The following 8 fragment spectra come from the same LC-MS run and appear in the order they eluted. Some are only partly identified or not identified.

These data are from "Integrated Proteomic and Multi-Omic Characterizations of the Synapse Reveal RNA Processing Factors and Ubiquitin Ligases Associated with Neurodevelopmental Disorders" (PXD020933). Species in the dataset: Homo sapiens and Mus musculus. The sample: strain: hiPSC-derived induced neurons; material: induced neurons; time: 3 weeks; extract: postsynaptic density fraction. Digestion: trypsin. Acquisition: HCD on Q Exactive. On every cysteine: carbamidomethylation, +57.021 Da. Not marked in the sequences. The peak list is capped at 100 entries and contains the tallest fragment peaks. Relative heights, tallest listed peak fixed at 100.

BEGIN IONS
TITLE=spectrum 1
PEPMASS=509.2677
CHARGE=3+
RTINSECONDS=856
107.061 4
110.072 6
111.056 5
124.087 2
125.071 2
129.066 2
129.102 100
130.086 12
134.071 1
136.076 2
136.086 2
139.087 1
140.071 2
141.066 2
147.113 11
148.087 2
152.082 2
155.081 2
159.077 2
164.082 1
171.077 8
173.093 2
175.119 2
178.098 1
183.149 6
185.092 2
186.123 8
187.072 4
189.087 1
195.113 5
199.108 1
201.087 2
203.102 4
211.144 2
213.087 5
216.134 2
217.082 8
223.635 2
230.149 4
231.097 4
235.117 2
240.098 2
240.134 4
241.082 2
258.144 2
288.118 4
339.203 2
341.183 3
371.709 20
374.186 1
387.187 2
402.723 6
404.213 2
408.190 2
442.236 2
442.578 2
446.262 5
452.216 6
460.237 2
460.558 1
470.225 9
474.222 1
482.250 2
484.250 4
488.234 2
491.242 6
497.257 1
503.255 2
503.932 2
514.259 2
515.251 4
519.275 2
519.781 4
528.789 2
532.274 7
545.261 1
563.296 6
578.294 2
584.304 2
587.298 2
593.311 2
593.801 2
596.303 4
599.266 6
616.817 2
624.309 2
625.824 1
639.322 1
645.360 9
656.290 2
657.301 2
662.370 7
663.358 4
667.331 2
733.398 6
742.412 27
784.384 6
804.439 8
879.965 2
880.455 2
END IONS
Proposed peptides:
1) ETKE[Dehydrated]EGKPLQQEK | 0.50
2) ETKEE[Dehydrated]GKPLQQEK | 0.25
3) ET[Dehydrated]KEEGKPLQQEK | 0.05
4) E[Dehydrated]TKEEGKPLQQEK | 0.05
The fragments leave the site open.
Interpreted peaks (top candidate): y1-H2O (129.102) | y1-NH3 (130.086) | y1 (147.113) | a2 (203.102) | b2-H2O (213.087) | b2 (231.097) | y2-H2O (258.144) | int PLQ (339.203) | b3-H2O (341.183) | y6(2+) (371.709) | y3-NH3 (387.187) | y3 (404.213) | b4-H2O (452.216) | b4 (470.225) | y4-H2O (514.259) | y4-NH3 (515.251) | y9-H2O(2+) (519.781) | y9(2+) (528.789) | y4 (532.274) | y10(2+) (584.304) | int PLQQE (596.303) | b5 (599.266) | b11-H2O(2+) (616.817) | b11(2+) (625.824) | y5 (645.360) | b6 (656.290) | y6 (742.412) | b7 (784.384)

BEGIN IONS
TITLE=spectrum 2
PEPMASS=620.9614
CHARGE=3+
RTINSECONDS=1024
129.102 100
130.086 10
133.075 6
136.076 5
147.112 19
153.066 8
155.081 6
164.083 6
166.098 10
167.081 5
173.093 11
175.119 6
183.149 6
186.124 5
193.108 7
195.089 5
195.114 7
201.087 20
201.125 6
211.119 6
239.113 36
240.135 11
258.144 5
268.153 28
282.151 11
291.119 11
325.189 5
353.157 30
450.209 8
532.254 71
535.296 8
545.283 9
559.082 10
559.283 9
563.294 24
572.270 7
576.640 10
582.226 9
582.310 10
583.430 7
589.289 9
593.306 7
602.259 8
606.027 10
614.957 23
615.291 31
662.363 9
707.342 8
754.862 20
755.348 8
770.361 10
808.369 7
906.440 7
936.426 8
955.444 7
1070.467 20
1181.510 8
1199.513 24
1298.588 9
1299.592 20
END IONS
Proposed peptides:
1) HTNPIVEN[Deamidated]GQTHPCQK | 0.99
Theoretical neutral mass: 1859.8584 Da | Precursor error: +2.1 ppm
Interpreted peaks: y1-H2O (129.102) | y1-NH3 (130.086) | y1 (147.112) | a2 (211.119) | b2 (239.113) | y2-NH3 (258.144) | b5(2+) (282.151) | int NPI (325.189) | b3 (353.157) | b4 (450.209) | y4 (532.254) | a5 (535.296) | b5-H2O (545.283) | b5 (563.294) | precursor-H2O(3+) (614.957) | precursor-NH3(3+) (615.291) | b6 (662.363) | y13(2+) (754.862) | y6 (770.361) | b8 (906.440) | y8 (955.444) | y9 (1070.467) | y10-H2O (1181.510) | y10 (1199.513) | y11 (1298.588)

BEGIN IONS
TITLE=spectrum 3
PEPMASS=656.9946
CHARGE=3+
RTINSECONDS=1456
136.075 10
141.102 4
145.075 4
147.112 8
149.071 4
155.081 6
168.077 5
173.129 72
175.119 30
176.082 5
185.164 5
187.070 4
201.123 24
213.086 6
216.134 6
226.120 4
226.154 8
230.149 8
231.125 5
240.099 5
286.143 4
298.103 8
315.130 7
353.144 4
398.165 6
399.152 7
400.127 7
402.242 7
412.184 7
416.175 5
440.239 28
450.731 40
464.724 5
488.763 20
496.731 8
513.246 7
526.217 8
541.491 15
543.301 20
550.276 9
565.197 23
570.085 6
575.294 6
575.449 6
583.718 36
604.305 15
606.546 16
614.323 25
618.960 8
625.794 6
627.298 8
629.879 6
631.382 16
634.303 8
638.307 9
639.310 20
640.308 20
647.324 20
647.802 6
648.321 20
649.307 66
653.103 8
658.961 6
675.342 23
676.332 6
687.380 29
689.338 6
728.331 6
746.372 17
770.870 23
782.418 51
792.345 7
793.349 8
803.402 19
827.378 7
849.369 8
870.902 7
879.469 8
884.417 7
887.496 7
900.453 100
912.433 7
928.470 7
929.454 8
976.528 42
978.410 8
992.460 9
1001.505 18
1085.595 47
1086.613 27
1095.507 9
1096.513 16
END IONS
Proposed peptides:
1) TVTYKHM[Oxidation]DPPPAPVQDR selected as M+1 | 0.75
Interpreted peaks: imm. Y (136.075) | a2 (173.129) | y1 (175.119) | b2 (201.123) | int HM[Oxidation]D (400.127) | y8(2+) (440.239) | y9(2+) (488.763) | b8(2+) (496.731) | y5 (614.323) | y7 (782.418) | y8 (879.469) | y15(2+) (884.417) | y9 (976.528) | b8 (992.460)

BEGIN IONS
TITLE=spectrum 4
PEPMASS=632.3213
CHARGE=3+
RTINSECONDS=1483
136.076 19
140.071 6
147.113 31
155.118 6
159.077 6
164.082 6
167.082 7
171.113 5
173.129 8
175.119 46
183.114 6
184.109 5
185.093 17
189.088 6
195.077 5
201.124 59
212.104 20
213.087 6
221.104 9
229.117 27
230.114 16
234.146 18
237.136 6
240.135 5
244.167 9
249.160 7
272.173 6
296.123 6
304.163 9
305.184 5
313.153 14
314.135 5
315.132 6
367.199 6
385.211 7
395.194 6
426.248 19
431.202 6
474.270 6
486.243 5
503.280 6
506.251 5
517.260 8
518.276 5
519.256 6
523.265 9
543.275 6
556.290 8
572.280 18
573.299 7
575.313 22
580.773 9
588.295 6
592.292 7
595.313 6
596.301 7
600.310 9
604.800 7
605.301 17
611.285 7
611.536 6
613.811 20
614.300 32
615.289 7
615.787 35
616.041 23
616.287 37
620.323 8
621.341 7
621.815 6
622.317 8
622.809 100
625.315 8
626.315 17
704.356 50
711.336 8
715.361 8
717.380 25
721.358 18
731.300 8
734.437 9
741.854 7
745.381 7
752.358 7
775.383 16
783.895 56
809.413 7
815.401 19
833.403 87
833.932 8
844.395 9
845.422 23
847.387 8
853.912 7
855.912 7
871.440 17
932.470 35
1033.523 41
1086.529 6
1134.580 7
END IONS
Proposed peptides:
1) DLVHRLPGGNNSNNTASK selected as M+1 | 0.99
Theoretical neutral mass: 1892.9453 Da
Interpreted peaks: y1 (147.113) | a2 (201.124) | int PGG (212.104) | b2 (229.117) | y2 (234.146) | y3 (305.184) | y12(2+) (580.773) | b5 (621.341) | b12-H2O(2+) (621.815) | b12-NH3(2+) (622.317) | precursor-NH3(3+) (626.315) | y14(2+) (715.361) | y7 (721.358) | b6 (734.437) | y15-NH3(2+) (775.383) | y15(2+) (783.895)

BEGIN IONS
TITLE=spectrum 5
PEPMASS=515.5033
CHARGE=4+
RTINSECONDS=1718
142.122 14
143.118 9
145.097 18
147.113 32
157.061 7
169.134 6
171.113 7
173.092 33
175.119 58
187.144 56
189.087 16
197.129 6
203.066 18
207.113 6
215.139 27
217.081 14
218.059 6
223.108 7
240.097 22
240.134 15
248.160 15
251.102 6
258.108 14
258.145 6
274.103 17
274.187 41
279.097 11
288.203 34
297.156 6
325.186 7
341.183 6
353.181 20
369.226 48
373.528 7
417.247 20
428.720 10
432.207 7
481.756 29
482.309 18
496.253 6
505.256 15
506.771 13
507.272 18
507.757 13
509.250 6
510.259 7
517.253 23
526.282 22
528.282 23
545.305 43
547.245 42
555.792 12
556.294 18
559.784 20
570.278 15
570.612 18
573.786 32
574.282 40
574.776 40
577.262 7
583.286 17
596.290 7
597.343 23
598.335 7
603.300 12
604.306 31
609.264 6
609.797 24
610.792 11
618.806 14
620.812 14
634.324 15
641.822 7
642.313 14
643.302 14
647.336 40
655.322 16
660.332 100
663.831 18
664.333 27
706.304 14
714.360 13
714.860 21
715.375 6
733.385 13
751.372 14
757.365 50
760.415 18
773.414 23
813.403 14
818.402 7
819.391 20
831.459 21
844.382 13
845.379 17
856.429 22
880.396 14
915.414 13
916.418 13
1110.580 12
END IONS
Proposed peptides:
1) Q[Deamidated]KQASHAQLGDAYDQEIR | 0.75
2) QKQASHAQ[Deamidated]LGDAYDQEIR | 0.05
3) QKQ[Deamidated]ASHAQLGDAYDQEIR | 0.05
The fragments leave the site open.
Interpreted peaks (top candidate): y1 (175.119) | b2-H2O (240.134) | b2 (258.145) | y2 (288.203) | y3 (417.247) | b8-NH3(2+) (432.207) | b10-NH3(2+) (517.253) | y4-NH3 (528.282) | y4 (545.305) | b11-H2O(2+) (574.282) | b11-NH3(2+) (574.776) | b11(2+) (583.286) | b12-H2O(2+) (609.797) | b12(2+) (618.806) | y5-NH3 (643.302) | y5 (660.332)

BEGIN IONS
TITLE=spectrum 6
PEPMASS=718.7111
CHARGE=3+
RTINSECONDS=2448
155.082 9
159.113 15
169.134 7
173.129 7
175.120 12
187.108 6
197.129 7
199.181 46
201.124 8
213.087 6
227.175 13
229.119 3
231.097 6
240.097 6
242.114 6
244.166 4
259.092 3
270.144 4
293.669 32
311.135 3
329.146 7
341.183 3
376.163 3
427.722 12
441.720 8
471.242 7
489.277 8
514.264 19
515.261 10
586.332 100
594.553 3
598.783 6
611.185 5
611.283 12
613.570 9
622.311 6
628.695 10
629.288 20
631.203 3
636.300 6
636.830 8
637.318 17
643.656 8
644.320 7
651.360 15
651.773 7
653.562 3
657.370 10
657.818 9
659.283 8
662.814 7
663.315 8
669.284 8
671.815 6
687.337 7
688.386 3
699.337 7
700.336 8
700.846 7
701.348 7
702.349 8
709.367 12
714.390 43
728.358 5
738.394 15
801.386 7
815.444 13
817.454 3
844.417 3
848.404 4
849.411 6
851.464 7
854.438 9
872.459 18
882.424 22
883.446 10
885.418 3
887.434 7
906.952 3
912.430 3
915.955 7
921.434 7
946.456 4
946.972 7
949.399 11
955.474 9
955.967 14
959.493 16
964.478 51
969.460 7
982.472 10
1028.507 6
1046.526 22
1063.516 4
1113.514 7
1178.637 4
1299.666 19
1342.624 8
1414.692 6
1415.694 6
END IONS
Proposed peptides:
1) LIPGSSGKN[Deamidated]GPVSSGTGAPGSLGR | 0.98
Theoretical neutral mass: 2153.1077 Da | Precursor error: +1.8 ppm
Interpreted peaks: int PG (155.082) | int VS-CO (159.113) | int PV-CO (169.134) | int SL-CO (173.129) | y1 (175.120) | int VS (187.108) | int PV (197.129) | a2 (199.181) | int SL (201.124) | b2 (227.175) | int PGS (242.114) | y6(2+) (293.669) | int PGSS (329.146) | int GPVS (341.183) | y10-H2O(2+) (427.722) | y11-H2O(2+) (471.242) | y5 (489.277) | int PGSSGK (514.264) | y6 (586.332) | y7 (657.370) | y16-NH3(2+) (699.337) | y8 (714.390) | y9 (815.444) | y10-H2O (854.438) | y10 (872.459) | y20(2+) (887.434) | y21-H2O(2+) (906.952) | y21(2+) (915.955) | y22-H2O(2+) (955.474) | y22-NH3(2+) (955.967) | y11 (959.493) | y22(2+) (964.478) | y12-H2O (1028.507) | y12 (1046.526) | y15 (1299.666) | y16 (1414.692) | y16+i (1415.694)

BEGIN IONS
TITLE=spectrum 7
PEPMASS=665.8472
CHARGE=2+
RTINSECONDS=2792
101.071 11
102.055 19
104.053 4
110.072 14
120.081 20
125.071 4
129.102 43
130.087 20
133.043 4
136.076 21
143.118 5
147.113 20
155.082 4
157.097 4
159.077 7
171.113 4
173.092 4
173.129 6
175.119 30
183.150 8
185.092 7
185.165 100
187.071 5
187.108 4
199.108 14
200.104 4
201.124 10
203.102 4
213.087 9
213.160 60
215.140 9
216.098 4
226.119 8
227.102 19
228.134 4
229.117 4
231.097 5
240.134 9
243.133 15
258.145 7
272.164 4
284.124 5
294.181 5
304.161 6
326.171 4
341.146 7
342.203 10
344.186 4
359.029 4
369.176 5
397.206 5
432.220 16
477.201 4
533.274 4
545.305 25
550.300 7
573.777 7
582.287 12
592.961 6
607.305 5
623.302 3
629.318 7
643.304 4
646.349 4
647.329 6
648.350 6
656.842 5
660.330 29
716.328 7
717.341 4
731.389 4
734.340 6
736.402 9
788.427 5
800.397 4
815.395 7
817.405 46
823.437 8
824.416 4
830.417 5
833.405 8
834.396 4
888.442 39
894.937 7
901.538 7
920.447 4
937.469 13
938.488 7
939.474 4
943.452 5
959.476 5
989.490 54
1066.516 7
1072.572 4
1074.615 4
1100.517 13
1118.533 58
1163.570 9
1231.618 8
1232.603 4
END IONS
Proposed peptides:
1) VLETAE[Methyl]EIQER | 0.45
2) VLETAEE[Methyl]IQER | 0.45
The fragments leave the site open.
Interpreted peaks (top candidate): imm. Q (101.071) | imm. E (102.055) | int TA-H2O (155.082) | int TA (173.092) | y1 (175.119) | a2 (185.165) | int ET-CO (203.102) | int ET-H2O (213.087) | b2 (213.160) | int LE-CO (215.140) | int ET (231.097) | int LE (243.133) | y2 (304.161) | b3 (342.203) | y3 (432.220) | y4 (545.305) | y10-H2O(2+) (607.305) | precursor-H2O(2+) (656.842) | y6 (817.405) | y7 (888.442) | y8 (989.490) | y9-H2O (1100.517) | y9 (1118.533) | y10 (1231.618)

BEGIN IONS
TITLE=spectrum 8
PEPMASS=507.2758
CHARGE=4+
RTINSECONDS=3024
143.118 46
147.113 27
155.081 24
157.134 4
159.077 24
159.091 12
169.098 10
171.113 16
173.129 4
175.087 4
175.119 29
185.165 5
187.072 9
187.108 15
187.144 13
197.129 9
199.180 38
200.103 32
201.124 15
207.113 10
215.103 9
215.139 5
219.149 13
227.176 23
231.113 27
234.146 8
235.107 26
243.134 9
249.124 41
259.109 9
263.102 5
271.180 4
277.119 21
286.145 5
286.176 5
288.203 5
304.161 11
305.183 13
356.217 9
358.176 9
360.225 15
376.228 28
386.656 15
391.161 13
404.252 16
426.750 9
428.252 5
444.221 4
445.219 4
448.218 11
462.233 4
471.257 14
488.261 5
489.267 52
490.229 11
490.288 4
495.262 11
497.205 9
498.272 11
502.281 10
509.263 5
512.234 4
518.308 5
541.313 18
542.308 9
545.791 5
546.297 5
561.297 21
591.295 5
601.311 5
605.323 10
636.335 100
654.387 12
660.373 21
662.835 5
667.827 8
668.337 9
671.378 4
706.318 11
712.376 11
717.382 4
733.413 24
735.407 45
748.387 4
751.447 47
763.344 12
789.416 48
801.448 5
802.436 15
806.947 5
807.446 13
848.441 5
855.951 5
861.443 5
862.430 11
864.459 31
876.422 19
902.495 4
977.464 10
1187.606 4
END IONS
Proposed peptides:
1) GAAVDFTARN[Deamidated]GITPLHVASK | 0.90
Theoretical neutral mass: 2025.0643 Da | Precursor error: +4.8 ppm
Interpreted peaks: y1 (147.113) | b3 (200.103) | y2 (234.146) | y3 (305.183) | y7(2+) (376.228) | y4 (404.252) | y8(2+) (426.750) | int TARN[Deamidated] (444.221) | int PLHVA (518.308) | y5 (541.313) | y6 (654.387) | y14(2+) (733.413) | y7 (751.447) | y15(2+) (806.947) | y16-NH3(2+) (855.951) | b17(2+) (861.443) | y16(2+) (864.459)